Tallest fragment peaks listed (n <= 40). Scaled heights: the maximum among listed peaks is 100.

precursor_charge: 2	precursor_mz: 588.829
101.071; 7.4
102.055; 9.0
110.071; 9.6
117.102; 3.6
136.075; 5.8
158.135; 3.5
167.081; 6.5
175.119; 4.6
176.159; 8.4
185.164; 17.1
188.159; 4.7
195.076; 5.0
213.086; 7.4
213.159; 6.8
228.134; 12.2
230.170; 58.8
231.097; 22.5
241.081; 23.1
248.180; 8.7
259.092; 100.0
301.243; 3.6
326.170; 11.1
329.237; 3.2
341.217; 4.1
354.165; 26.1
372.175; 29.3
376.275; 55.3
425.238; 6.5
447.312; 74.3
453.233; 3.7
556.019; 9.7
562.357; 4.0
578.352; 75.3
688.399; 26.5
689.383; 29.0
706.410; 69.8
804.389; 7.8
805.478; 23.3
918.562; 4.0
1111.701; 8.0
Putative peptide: EELVQMAK[+229.1629] (99%)
Molecular formula: C48[13C]4H90N11[15N]O16S
Calculated mass: 1175.6423 Da
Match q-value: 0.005
Protein: 14-3-3 domain-containing protein (NEMVEDRAFT_v1g184113, A7S0E0)
Neutral mass: 1175.643 Da
Order not fixed by the main ion series: none
Peak labels: 101.071 [Q immonium] | 102.055 [a1] | 185.164 [int. LV-CO] | 213.159 [int. LV] | 228.134 [int. VQ] | 230.170 [cleaved tag] | 231.097 [a2] | 241.081 [b2-H2O] | 259.092 [b2] | 341.217 [int. LVQ] | 354.165 [b3-H2O] | 372.175 [b3] | 376.275 [y1] | 447.312 [y2] | 453.233 [b4-H2O] | 578.352 [y3] | 688.399 [y4-H2O] | 689.383 [y4-NH3] | 706.410 [y4] | 805.478 [y5] | 918.562 [y6]

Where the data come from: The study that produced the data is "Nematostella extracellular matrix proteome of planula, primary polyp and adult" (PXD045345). The sample under study is from Nematostella vectensis. Recorded for this sample: material: decellularized mesoglea (extracellular matrix). The digest was prepared with trypsin. The instrument used was Q Exactive.